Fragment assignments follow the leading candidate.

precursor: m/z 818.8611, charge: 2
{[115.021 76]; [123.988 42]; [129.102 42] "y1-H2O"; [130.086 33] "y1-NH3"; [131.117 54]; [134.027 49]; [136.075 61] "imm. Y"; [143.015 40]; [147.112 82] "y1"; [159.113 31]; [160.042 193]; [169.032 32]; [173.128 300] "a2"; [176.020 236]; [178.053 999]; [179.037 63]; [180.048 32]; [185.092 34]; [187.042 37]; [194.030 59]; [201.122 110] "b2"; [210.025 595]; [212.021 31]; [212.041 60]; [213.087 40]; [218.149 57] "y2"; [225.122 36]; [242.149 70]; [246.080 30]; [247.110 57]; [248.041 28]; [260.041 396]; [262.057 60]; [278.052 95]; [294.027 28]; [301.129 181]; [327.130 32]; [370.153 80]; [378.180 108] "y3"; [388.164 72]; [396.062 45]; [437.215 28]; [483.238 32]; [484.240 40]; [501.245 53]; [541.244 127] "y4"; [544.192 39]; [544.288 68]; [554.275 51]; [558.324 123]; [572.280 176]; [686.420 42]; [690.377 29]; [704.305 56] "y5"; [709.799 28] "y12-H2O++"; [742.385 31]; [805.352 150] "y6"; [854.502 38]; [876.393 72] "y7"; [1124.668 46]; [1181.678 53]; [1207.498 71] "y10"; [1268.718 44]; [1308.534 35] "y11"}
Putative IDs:
#1 SLQTDDTATYYC[+57.0215]AK [99%]
PTMs: carbamidomethylation on C12
Precursor mass error: -0.6 ppm
Explained intensity: 22%
Backbone bonds with an ion: 10 of 13
Cleavage: one end was not made by the enzyme

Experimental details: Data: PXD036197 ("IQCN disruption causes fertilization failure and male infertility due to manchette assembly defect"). Derived from Mus musculus. Digestion enzyme: trypsin. Acquisition was done on Q Exactive HF. Peaks come from MaxQuant's processed lists, in which most multiply charged fragments are given as 1+.